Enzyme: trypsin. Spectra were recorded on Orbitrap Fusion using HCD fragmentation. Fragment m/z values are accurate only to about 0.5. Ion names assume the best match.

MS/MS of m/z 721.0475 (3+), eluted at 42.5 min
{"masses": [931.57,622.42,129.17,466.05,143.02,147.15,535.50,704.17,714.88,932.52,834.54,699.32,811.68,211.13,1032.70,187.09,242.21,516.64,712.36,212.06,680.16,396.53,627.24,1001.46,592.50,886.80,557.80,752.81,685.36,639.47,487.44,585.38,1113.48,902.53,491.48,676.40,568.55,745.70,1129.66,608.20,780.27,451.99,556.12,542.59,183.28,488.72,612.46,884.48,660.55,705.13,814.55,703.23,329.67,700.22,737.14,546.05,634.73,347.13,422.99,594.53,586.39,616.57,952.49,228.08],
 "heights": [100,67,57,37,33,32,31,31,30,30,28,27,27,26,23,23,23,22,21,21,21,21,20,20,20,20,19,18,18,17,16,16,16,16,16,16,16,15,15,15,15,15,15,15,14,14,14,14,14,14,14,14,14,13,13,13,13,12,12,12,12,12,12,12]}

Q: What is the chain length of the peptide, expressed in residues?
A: Its length is 20 residues.

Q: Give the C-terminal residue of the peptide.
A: Arginine, i.e. R.

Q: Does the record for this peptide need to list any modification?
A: The answer is no.

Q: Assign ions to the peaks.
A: 347.13: y3, 535.50: y5, 622.42: y6, 834.54: y8, 931.57: y9, 1032.70: y10, 242.21: b2, 902.53: b8, 451.99: b8 2+, 1129.66: b10, 884.48: b8-H2O, 932.52: y9 13C

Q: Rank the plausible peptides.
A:
1. LKMQGSEQVQTPIVSSTTAR (0.99)

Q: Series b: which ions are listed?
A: b2, b8 and b10.

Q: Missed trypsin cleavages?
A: 1; cleavage was missed after K2.

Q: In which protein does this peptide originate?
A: LPS-assembly lipoprotein (TK0001_4413, A0A2N9AUK3), residues 93 to 112; the same sequence is also encoded elsewhere (other genes: 2).